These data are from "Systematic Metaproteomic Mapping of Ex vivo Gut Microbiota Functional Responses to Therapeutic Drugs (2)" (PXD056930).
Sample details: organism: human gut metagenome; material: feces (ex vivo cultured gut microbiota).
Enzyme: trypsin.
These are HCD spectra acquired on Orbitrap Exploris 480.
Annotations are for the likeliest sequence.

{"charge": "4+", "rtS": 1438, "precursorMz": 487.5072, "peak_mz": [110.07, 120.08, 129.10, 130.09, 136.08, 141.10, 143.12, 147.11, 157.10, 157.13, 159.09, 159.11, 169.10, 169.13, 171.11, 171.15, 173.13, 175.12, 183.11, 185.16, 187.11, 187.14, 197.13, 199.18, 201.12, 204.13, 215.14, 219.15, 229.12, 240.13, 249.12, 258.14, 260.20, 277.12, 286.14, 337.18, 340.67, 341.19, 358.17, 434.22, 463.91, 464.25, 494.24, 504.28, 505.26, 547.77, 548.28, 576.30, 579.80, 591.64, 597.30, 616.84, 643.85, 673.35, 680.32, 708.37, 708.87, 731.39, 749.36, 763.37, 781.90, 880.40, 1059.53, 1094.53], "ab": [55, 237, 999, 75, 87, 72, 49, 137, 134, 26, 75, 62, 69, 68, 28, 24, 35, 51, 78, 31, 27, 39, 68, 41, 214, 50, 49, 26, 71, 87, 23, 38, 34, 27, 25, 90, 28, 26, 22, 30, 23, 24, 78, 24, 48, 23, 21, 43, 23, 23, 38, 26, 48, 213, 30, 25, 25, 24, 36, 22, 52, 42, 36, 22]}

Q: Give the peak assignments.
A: y1 +K (147.11), y4 +TGE (434.22), y5 +A (505.26), y6 +A (576.30), y7 +P (673.35), y7^2+ (337.18), y10 +EEK (1059.53), y11^2+ +V (579.80), y12^2+ +K (643.85), y13^2+ +E (708.37), y14^2+ +F (781.90), b2 +GV (157.10), b3 +E (286.14), y1-NH3 (130.09), a2 (129.10), a3 (258.14), internal VE-CO (201.12), internal VE (229.12), internal PAA (240.13), internal FE-CO (249.12), internal FE (277.12), internal VFEK (504.28), immonium F (120.08), y13^2+ isotope (708.87)

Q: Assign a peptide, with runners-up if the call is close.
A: GVEVFEKVEEKPAATGEK (prob. 0.99)
Probably mixed in: APVVTIMGHVDHGK (3+, m/z 487.59): b2 (169.10), y2 (204.13), y3 (341.19), y7 (749.36), y8 (880.40), y10 (1094.53)